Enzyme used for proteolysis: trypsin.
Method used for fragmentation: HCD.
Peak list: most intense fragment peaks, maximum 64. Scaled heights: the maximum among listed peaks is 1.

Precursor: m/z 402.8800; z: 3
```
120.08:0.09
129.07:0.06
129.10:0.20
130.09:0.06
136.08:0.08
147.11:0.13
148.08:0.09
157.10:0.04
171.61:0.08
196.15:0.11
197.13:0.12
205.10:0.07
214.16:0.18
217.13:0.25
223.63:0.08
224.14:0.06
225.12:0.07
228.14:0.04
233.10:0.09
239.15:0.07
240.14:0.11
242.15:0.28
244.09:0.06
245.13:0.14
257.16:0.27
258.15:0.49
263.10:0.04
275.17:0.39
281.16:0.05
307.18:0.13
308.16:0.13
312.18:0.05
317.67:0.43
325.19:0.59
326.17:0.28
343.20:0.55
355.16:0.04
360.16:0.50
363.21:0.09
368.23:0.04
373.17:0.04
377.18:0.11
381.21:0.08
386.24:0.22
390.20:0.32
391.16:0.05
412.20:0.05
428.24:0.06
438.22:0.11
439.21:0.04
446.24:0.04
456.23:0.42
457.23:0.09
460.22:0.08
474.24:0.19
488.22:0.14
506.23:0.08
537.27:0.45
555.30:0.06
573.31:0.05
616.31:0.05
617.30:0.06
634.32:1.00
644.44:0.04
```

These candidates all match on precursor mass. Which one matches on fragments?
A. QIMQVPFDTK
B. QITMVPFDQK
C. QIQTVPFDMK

Best fit: B

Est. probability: 99%
Marked peaks:
y5+ 634.32
b3-H2O+ 325.19
b3+ 343.20
PFD internal 360.16
y2-NH3+ 258.15
y4+ 537.27
y5++ 317.67
b4-H2O+ 456.23
y2+ 275.17
y3+ 390.20
b3-NH3+ 326.17
b2+ 242.15
y2-H2O+ 257.16
PF-CO internal 217.13
y1-H2O+ 129.10
b4+ 474.24
a2+ 214.16
PFDQ internal 488.22
PF internal 245.13
y1+ 147.11
VP internal 197.13
imm. F 120.08
TM internal 233.10
b2-NH3+ 225.12
TM-CO internal 205.10
y5-NH3+ 617.30
b5-H2O+ 555.30
b2-H2O+ 224.14
y1-NH3+ 130.09
DQ internal 244.09
b5+ 573.31
FDQ internal 391.16
y5-H2O+ 616.31
y3-NH3+ 373.17
FD internal 263.10
a4+ 446.24